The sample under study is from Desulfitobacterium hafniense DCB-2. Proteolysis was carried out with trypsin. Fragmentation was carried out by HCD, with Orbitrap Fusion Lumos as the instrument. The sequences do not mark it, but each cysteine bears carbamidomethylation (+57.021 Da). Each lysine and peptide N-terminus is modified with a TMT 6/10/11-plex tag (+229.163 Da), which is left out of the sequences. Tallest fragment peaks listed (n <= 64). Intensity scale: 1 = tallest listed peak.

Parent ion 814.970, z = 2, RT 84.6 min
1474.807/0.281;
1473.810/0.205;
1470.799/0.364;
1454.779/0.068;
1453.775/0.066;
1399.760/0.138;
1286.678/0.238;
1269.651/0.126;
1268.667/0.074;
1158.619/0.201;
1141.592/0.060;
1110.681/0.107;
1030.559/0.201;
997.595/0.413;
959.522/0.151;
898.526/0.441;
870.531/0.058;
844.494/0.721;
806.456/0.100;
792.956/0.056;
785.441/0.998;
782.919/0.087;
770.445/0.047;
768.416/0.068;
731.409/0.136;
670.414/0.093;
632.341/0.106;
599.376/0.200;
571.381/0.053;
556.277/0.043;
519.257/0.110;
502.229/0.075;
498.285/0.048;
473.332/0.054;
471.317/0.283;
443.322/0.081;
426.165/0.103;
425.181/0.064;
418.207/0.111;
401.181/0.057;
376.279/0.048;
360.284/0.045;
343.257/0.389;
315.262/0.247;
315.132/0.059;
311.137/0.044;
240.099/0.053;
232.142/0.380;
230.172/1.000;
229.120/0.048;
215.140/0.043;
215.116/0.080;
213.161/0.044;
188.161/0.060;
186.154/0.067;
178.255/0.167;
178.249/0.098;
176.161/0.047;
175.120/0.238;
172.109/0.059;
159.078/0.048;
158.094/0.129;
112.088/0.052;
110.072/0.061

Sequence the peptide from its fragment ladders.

The 2+ precursor at m/z 814.970 corresponds to a neutral mass of 1627.925 Da.

For the y series, read from the C-terminus and start from water plus a proton (19.018):
y1 175.120: +156.102 = R
y2 232.142: +57.022 = G
y? 418.207: +186.065 = a gap that could be W, or A + D, or E + G
y? 519.257: +101.050 = T
y? 632.341: +113.084 = L/I
y? 731.409: +99.068 = V
y? 844.494: +113.085 = L/I
y? 959.522: +115.028 = D
y? 1030.559: +71.037 = A
y? 1158.619: +128.060 = Q
y? 1286.678: +128.059 = Q
Intact peptide (MH+) less the final y ion: 342.25 = L/I with the terminal +229.16

b ladder from the N-terminus, baseline proton = 1.007:
b1 343.257: +342.250 = L/I with the terminal +229.16
b2 471.317: +128.060 = Q
b3 599.376: +128.059 = Q
b4 670.414: +71.038 = A
b5 785.441: +115.027 = D
b6 898.526: +113.085 = L/I
b7 997.595: +99.069 = V
b8 1110.681: +113.086 = L/I

Sequence with mass gaps: LQQADLVLT[186.065]GR. L is written for L/I.

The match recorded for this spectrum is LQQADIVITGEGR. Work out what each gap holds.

The gap of 186.065 is GE, calculated 186.064.
Whole peptide: calculated 1627.910 Da, measured 1627.925.

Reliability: very high
Explained peaks: 112.088 [Imm-R-NH3], 158.094 [y(1)-NH3+], 159.078 [int. TG], 175.120 [y(1)+], 213.161 [int. IV], 215.116 [y(2)-NH3+], 215.140 [int. IT], 229.120 [int. DI], 230.172 [tag ion], 232.142 [y(2)+], 315.132 [int. QAD], 315.262 [a(1)+], 343.257 [b(1)+], 401.181 [y(4)-NH3+], 418.207 [y(4)+], 443.322 [a(2)+], 471.317 [b(2)+], 502.229 [y(5)-NH3+], 519.257 [y(5)+], 571.381 [a(3)+], 599.376 [b(3)+], 632.341 [y(6)+], 670.414 [b(4)+], 731.409 [y(7)+], 768.416 [b(5)-NH3+], 785.441 [b(5)+], 806.456 [prec-NH3++], 844.494 [y(8)+], 870.531 [a(6)+], 898.526 [b(6)+], 959.522 [y(9)+], 997.595 [b(7)+], 1030.559 [y(10)+], 1110.681 [b(8)+], 1141.592 [y(11)-NH3+], 1158.619 [y(11)+], 1268.667 [y(12)-H2O+], 1269.651 [y(12)-NH3+], 1286.678 [y(12)+]